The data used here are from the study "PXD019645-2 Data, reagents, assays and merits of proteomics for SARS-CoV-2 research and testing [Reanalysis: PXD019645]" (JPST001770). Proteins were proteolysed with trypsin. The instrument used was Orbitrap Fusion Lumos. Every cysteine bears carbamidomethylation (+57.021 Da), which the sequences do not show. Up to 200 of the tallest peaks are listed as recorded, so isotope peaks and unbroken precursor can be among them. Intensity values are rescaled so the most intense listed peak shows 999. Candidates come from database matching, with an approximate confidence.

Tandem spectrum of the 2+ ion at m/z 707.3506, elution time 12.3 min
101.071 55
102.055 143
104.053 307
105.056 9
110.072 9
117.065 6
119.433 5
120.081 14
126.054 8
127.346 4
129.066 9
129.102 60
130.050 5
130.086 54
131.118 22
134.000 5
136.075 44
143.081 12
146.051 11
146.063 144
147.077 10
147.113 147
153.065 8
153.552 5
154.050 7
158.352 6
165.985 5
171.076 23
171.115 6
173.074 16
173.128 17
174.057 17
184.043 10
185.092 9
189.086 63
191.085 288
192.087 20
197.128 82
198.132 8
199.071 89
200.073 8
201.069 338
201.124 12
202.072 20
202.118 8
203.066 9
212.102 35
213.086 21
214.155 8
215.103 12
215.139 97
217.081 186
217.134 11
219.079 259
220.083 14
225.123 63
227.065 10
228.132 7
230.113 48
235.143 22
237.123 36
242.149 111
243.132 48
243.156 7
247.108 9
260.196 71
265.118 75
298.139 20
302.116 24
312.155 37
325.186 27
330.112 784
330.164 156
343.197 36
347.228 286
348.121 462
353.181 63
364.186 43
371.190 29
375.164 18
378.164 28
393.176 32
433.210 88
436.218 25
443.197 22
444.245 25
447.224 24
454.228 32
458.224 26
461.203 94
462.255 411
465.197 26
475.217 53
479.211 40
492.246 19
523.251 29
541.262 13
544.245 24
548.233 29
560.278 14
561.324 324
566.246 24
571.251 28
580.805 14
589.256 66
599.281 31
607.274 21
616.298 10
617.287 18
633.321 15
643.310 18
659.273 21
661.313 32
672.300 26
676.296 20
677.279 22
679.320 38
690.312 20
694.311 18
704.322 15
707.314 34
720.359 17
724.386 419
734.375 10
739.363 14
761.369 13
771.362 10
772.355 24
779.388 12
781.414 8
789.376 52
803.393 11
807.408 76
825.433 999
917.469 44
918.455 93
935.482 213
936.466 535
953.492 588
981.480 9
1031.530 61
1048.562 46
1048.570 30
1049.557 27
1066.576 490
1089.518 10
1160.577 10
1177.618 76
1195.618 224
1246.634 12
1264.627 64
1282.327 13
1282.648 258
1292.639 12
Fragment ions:
147.113 → y1
260.196 → y2
347.228 → y3
462.255 → y4
561.324 → y5
724.386 → y6
825.433 → y7
953.492 → y8
1066.576 → y9
1195.618 → y10
1282.648 → y11
219.079 → b2
348.121 → b3
461.203 → b4
690.312 → b6
129.102 → y1-H2O
130.086 → y1-NH3
444.245 → y4-H2O
935.482 → y8-H2O
936.466 → y8-NH3
1048.570 → y9-H2O
1177.618 → y10-H2O
633.321 → y11-NH3 2+
201.069 → b2-H2O
330.112 → b3-H2O
443.197 → b4-H2O
571.251 → b5-H2O
672.300 → b6-H2O
191.085 → a2
433.210 → a4
173.128 → SL-CO internal
189.086 → SE-CO internal
199.071 → SE-H2O internal
201.124 → SL internal
202.118 → QT-CO internal
203.066 → DS internal
212.102 → QT-H2O internal
214.155 → LQ-CO internal
215.103 → VD internal
215.139 → EL-CO internal
217.081 → SE internal
225.123 → EL-H2O internal
230.113 → QT internal
237.123 → TY-CO internal
242.149 → LQ internal
243.132 → EL internal
247.108 → TY-H2O internal
265.118 → TY internal
312.155 → SEL-H2O internal
325.186 → LQT-H2O internal
330.164 → SEL internal
343.197 → LQT internal
353.181 → ELQ-H2O internal
364.186 → TYV internal
371.190 → ELQ internal
375.164 → QTY-H2O internal
378.164 → YVD internal
393.176 → QTY internal
458.224 → SELQ internal
465.197 → YVDS internal
479.211 → TYVD internal
492.246 → QTYV internal
101.071 → Imm-Q
102.055 → Imm-E
104.053 → Imm-M
136.075 → Imm-Y
105.056 → Imm-M M+1
192.087 → a2 M+1
200.073 → SE-H2O internal M+1
202.072 → b2-H2O M+1
220.083 → b2 M+1
243.156 → LQ internal M+1
Assignment: MSELQTYVDSLK
Chance of being right: 99%
Calculated mass: 1412.6857 Da | Explained intensity: 84% | Observed mass: 1412.687 Da | Stretches of unproven order: none